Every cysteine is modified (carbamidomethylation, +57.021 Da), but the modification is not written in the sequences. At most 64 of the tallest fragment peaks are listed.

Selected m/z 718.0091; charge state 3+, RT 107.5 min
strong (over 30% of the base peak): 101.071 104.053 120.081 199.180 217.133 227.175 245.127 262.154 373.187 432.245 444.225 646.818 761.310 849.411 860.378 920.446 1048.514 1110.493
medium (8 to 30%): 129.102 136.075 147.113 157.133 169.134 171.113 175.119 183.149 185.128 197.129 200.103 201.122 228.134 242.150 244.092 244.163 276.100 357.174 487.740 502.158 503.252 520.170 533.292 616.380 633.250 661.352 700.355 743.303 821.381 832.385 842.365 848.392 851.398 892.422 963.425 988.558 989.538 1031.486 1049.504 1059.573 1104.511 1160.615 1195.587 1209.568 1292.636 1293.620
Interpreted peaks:
147.113,y1 +K
432.245,y4 +PST
533.292,y5 +T
661.352,y6 +Q
849.411,y8 +MG
920.446,y9 +A
1048.514,y10 +Q
1195.587,y11 +F
1292.636,y12 +P
646.818,y12++
276.100,b3 +SGM
520.170,b5 +ED
633.250,b6 +L
761.310,b8 +GA
860.378,b9 +V
1104.511,b11 +PF
129.102,y1-H2O
700.355,y7-H2O
832.385,y8-NH3
1031.486,y10-NH3
502.158,b5-H2O
743.303,b8-H2O
842.365,b9-H2O
169.134,int(VP-CO)
171.113,int(LG)
197.129,int(VP)
200.103,int(QA)
217.133,int(PF-CO)
228.134,int(GAV)
242.150,int(LGA)
245.127,int(PF)
357.174,int(DLGA)
373.187,int(PFQ)
444.225,int(PFQA)
101.071,imm. Q
104.053,imm. M
120.081,imm. F
Peptide candidates:
1. SGMEDLGAVPFQAMGQTPSTK - 0.99
PTMs: none | Chemical formula: C91H146N24O32S2 | Theoretical neutral mass: 2150.9976 Da | Precursor mass error: +3.6 ppm | Intensity explained: 71% | Bonds covered: 13 of 20 | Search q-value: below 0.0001 | Measured neutral mass: 2151.005 Da | Residues the ladder does not order: S1-M3, E4-D5, G7-A8, M14-G15, P18-T20

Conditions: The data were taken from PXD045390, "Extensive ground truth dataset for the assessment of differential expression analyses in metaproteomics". Proteolysis was carried out with trypsin. Instrument and fragmentation method: Orbitrap Exploris 480, HCD.